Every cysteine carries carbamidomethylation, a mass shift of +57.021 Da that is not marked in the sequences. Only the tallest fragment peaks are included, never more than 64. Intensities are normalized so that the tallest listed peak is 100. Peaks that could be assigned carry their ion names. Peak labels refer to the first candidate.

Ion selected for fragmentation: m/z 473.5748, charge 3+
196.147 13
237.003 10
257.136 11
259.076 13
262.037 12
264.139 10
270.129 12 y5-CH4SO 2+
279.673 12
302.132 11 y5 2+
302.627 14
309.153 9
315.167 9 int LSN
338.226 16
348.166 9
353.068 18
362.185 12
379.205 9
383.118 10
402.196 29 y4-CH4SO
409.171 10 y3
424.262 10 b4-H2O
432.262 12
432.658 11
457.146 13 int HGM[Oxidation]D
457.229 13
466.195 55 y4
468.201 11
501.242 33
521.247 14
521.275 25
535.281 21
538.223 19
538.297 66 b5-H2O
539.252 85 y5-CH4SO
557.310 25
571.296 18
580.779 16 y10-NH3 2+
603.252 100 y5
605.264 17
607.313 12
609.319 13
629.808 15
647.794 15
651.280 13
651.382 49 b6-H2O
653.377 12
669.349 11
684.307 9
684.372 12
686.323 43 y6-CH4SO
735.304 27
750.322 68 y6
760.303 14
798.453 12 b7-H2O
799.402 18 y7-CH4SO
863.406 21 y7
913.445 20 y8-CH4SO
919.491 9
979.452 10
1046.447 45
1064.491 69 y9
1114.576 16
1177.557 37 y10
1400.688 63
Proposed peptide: QLLSNLFHGM[Oxidation]DK, 0.99
Modifications: oxidation on M10; Molecular formula: C62H99N17O19S; Theoretical neutral mass: 1417.7024 Da; Bond coverage: 7 of 11; Protein: Eukaryotic translation initiation factor 3 subunit M (Eif3m, Q99JX4); Protein positions: 104-115; Taxon: Mus musculus; Residues the ladder does not order: Q1-L2, S4-N5, M10-K12

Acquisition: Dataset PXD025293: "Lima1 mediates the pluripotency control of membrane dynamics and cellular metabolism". The sample analysed here came from Mus musculus. Experimental condition: treatment: proximity-dependent biotinylation of Lima1 interactors; extract: anti-biotin antibody enrichment of biotinylated peptides. Cleavage enzyme: trypsin. Mass spectrometer used: timsTOF Pro. Processing: isotope clusters collapsed and converted to charge 1; other peaks left as measured.